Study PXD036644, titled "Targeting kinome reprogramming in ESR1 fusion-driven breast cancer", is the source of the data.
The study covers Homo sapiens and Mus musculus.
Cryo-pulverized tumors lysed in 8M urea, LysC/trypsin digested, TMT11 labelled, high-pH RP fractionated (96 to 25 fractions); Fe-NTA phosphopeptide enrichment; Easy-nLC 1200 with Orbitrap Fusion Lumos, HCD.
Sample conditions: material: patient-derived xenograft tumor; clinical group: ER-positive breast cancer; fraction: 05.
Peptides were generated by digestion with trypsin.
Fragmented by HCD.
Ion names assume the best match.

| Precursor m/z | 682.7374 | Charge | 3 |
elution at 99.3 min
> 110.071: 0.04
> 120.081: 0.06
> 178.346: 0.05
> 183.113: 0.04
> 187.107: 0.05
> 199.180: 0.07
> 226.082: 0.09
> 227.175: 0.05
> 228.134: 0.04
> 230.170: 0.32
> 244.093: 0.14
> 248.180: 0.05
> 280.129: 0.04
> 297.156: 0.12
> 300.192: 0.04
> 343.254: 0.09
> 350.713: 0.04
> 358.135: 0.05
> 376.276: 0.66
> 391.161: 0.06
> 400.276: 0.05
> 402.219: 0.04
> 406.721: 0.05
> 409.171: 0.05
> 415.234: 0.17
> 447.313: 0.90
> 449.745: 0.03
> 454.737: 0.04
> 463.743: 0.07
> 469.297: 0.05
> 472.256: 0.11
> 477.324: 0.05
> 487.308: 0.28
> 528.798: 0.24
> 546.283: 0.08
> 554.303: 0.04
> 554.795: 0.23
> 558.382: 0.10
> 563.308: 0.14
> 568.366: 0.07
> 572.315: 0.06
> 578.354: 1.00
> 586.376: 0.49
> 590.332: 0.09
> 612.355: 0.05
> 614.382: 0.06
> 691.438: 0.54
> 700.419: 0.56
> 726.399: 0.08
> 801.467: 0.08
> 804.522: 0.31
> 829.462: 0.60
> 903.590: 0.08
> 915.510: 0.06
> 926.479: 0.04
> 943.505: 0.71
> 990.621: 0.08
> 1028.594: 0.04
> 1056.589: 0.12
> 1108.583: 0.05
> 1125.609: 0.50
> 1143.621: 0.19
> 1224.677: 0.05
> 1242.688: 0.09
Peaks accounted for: 376.28 y1; 447.31 y2; 578.35 y3; 691.44 y4; 804.52 y5; 903.59 y6; 990.62 y7; 343.25 b1; 400.28 b2; 487.31 b3; 586.38 b4; 700.42 b5; 829.46 b6; 943.51 b7; 1056.59 b8; 1143.62 b9; 1242.69 b10; 469.30 b3-H2O; 568.37 b4-H2O; 926.48 b7-NH3; 1125.61 b9-H2O; 1224.68 b10-H2O; 558.38 a4; 801.47 a6; 915.51 a7; 1028.59 a8; 187.11 int SV; 199.18 int LL-CO; 226.08 int NE-H2O; 227.18 int LL; 228.13 int NL; 244.09 int NE; 300.19 int LSV; 358.14 int NEN; 230.17 whole tag
Top hit: [+229.1629]-LGSVNENLSVLLMAK[+229.1629]
ID confidence: 99%
Also possible: -
Elemental formula: C85[13C]8H162N20[15N]2O26S
Monoisotopic mass: 2045.1960 Da
Bonds covered: 14 of 14
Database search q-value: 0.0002
Organism: Homo sapiens
Observed mass: 2045.190 Da